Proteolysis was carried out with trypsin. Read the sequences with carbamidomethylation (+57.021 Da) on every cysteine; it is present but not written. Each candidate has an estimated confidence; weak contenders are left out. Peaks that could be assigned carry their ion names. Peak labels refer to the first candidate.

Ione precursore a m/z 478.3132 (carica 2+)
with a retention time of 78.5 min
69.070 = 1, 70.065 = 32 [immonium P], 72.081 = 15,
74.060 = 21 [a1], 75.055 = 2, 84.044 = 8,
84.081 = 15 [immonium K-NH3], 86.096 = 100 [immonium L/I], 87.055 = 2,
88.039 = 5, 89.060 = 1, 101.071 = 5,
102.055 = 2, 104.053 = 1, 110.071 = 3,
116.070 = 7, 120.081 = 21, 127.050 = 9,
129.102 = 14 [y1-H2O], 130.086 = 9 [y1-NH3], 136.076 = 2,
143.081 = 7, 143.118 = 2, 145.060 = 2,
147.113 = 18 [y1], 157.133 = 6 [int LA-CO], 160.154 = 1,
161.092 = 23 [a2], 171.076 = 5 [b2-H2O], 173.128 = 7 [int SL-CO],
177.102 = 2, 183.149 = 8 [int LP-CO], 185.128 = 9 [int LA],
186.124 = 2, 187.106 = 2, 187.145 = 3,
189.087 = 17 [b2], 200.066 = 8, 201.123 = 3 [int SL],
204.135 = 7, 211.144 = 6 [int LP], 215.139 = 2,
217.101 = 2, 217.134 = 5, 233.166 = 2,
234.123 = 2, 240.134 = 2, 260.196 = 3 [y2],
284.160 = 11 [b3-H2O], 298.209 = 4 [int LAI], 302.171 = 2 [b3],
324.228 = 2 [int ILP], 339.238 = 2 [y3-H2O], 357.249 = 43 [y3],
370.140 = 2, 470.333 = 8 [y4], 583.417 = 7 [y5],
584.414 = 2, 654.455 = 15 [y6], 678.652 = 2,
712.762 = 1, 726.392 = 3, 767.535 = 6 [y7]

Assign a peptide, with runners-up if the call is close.
TSLAILPLK
Conf.: 99%
Other candidates: nothing close